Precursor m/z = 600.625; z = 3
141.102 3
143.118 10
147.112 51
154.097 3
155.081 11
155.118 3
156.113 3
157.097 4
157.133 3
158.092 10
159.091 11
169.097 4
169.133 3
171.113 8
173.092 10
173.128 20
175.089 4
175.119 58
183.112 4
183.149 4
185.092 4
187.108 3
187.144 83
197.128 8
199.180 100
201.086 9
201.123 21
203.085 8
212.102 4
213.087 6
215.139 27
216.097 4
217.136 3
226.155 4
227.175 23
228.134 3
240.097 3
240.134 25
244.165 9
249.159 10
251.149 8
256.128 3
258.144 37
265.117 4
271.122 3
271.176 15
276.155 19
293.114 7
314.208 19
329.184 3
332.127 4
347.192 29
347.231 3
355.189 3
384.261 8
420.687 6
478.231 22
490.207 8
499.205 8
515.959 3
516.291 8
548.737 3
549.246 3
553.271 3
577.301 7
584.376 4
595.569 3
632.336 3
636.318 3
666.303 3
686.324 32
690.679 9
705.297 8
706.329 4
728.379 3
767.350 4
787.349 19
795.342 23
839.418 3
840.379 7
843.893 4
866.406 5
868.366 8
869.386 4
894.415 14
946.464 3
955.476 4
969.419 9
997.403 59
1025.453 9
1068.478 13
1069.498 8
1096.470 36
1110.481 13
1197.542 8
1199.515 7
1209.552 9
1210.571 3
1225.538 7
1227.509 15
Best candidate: ILSDMRSQYEVMAEK - 99%
Elemental formula: C76H126N20O26S2
Theoretical neutral mass: 1798.8594 Da
Cleavages seen: 9 of 14
Residues whose order the peaks leave open: M5-E10
Explained peaks: 147.112 (y1); 199.180 (a2); 227.175 (b2); 258.144 (y2-H2O); 276.155 (y2); 314.208 (b3); 329.184 (y3-H2O); 332.127 (internal MAE); 347.192 (y3); 478.231 (y4); 490.207 (internal SDMR); 577.301 (y5); 686.324 (y11++); 787.349 (y13++); 843.893 (y14++)

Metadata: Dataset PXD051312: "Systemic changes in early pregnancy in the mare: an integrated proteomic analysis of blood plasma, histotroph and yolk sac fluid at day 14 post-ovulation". The material is from Equus caballus. For digestion, trypsin was used. Precursor fragmentation: HCD.